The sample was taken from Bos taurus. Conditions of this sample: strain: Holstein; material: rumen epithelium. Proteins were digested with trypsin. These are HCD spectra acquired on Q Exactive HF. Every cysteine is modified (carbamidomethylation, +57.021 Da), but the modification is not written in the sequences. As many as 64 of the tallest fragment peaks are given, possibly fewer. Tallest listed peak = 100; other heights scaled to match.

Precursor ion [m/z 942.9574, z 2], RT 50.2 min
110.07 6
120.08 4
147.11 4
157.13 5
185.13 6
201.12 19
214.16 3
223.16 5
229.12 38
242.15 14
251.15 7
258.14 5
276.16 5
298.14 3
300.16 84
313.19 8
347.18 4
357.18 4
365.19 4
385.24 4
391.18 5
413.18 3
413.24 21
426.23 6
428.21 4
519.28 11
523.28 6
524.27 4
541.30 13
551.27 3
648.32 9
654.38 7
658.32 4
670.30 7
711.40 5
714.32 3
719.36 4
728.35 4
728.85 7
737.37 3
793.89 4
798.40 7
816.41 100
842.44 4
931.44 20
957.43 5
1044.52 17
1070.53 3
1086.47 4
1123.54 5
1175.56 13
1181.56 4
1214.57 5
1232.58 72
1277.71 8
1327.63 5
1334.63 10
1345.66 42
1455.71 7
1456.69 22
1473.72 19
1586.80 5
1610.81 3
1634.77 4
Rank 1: HLNWPNPADSVICSFK
ID confidence: 90%
Molecular formula: C85H125N23O24S; Calculated mass: 1883.8989 Da; Precursor mass error: +0.7 ppm; Explained intensity: 11%; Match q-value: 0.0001; Protein: Sushi domain containing 2 (SUSD2, F1MSE7); Position in protein: 108-123; Protein's organism: Bos taurus; Residues whose order the peaks leave open: H1-L2, P7-F15
Fragment matches: 110.07 [imm(H)]; 120.08 [imm(F)]; 147.11 [y1]; 223.16 [a2]; 251.15 [b2]; 347.18 [b3-H2O]; 365.19 [b3]; 523.28 [a4]; 551.27 [b4]; 648.32 [b5]; 1123.54 [y10]; 1214.57 [b11-NH3]; 1327.63 [b12-NH3]; 1334.63 [y12]; 1634.77 [y14]
Probable co-eluting peptide: DLAIQLGMLDPAEKDEK/2 at m/z 943.48, with 229.12 [b2]; 276.16 [y2]; 300.16 [b3]; 391.18 [y3]; 413.24 [b4]; 519.28 [y4]; 541.30 [b5]; 654.38 [b6]; 711.40 [b7]; 719.36 [y6]; 816.41 [y7]; 842.44 [b8]; 931.44 [y8]; 1044.52 [y9]; 1175.56 [y10]; 1232.58 [y11]; 1345.66 [y12]; 1473.72 [y13]; 1586.80 [y14]; 1610.81 [b15]